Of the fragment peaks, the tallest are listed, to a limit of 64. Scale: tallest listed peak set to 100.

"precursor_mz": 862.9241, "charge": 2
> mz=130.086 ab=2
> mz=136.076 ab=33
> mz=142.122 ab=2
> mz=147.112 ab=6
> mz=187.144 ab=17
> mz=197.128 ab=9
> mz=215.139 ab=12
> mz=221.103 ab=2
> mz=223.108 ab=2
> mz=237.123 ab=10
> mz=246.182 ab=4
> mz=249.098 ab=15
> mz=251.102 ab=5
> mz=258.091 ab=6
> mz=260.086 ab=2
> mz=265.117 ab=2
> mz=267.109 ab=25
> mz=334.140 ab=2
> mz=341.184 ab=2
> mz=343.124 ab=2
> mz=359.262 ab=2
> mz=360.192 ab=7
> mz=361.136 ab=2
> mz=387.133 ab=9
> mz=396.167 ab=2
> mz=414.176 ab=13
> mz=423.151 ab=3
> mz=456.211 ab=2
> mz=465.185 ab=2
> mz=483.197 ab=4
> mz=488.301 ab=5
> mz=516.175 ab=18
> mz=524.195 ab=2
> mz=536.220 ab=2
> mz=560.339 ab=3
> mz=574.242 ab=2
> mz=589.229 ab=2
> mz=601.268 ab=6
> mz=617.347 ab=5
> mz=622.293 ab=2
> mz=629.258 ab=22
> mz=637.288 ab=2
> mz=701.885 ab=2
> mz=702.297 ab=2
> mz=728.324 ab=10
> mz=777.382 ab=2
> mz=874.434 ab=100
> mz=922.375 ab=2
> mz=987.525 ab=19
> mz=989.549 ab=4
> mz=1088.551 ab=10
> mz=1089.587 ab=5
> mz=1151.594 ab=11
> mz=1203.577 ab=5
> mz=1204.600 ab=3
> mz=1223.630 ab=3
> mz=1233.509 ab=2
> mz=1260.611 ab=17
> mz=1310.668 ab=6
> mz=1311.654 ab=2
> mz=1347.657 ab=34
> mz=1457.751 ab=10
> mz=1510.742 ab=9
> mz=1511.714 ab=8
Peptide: ITYSGDTLPC(cam)EELVK
Probability: 0.99
Molecular formula: C75H121N17O27S; Calculated monoisotopic mass: 1723.8339 Da; Intensity explained: 71%; From protein: Zinc phosphodiesterase ELAC protein 2 (LOC113492130, A0A7E5VAF5); Organism: Trichoplusia ni; Measured neutral mass: 1723.834 Da
Peaks accounted for:
> mz=130.086 ab=2 annotation=y1-NH3
> mz=136.076 ab=33 annotation=Imm-Y
> mz=142.122 ab=2 annotation=?
> mz=147.112 ab=6 annotation=y1
> mz=187.144 ab=17 annotation=a2
> mz=197.128 ab=9 annotation=b2-H2O
> mz=215.139 ab=12 annotation=b2
> mz=221.103 ab=2 annotation=?
> mz=223.108 ab=2 annotation=internal-YS-CO
> mz=237.123 ab=10 annotation=internal-TY-CO
> mz=246.182 ab=4 annotation=y2
> mz=249.098 ab=15 annotation=?
> mz=251.102 ab=5 annotation=internal-YS
> mz=258.091 ab=6 annotation=internal-PC(cam)
> mz=260.086 ab=2 annotation=internal-SGD
> mz=265.117 ab=2 annotation=internal-TY
> mz=267.109 ab=25 annotation=?
> mz=334.140 ab=2 annotation=?
> mz=341.184 ab=2 annotation=?
> mz=343.124 ab=2 annotation=?
> mz=359.262 ab=2 annotation=y3
> mz=360.192 ab=7 annotation=b3-H2O
> mz=361.136 ab=2 annotation=internal-SGDT
> mz=387.133 ab=9 annotation=internal-PC(cam)E
> mz=396.167 ab=2 annotation=?
> mz=414.176 ab=13 annotation=?
> mz=423.151 ab=3 annotation=internal-YSGD
> mz=456.211 ab=2 annotation=?
> mz=465.185 ab=2 annotation=?
> mz=483.197 ab=4 annotation=?
> mz=488.301 ab=5 annotation=y4
> mz=516.175 ab=18 annotation=internal-PC(cam)EE
> mz=524.195 ab=2 annotation=?
> mz=536.220 ab=2 annotation=?
> mz=560.339 ab=3 annotation=?
> mz=574.242 ab=2 annotation=?
> mz=589.229 ab=2 annotation=?
> mz=601.268 ab=6 annotation=?
> mz=617.347 ab=5 annotation=y5
> mz=622.293 ab=2 annotation=y11-NH3++
> mz=629.258 ab=22 annotation=internal-PC(cam)EEL
> mz=637.288 ab=2 annotation=b6
> mz=701.885 ab=2 annotation=?
> mz=702.297 ab=2 annotation=?
> mz=728.324 ab=10 annotation=internal-PC(cam)EELV
> mz=777.382 ab=2 annotation=y6
> mz=874.434 ab=100 annotation=y7
> mz=922.375 ab=2 annotation=?
> mz=987.525 ab=19 annotation=y8
> mz=989.549 ab=4 annotation=?
> mz=1088.551 ab=10 annotation=y9
> mz=1089.587 ab=5 annotation=?
> mz=1151.594 ab=11 annotation=?
> mz=1203.577 ab=5 annotation=y10
> mz=1204.600 ab=3 annotation=?
> mz=1223.630 ab=3 annotation=?
> mz=1233.509 ab=2 annotation=?
> mz=1260.611 ab=17 annotation=y11
> mz=1310.668 ab=6 annotation=?
> mz=1311.654 ab=2 annotation=?
> mz=1347.657 ab=34 annotation=y12
> mz=1457.751 ab=10 annotation=?
> mz=1510.742 ab=9 annotation=?
> mz=1511.714 ab=8 annotation=?

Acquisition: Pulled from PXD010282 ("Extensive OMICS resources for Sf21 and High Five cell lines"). Species in the dataset: Spodoptera frugiperda and Trichoplusia ni. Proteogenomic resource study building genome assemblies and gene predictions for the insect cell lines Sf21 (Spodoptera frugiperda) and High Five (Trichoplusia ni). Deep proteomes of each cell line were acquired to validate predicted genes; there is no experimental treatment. Sample conditions: strain: High Five; material: cells; extract: tryptic peptides, high pH reversed-phase prefractionated; method: MaxQuant Andromeda peak list, HCD FTMS. Digested with trypsin. Peaks come from MaxQuant's processed lists, in which most multiply charged fragments are given as 1+.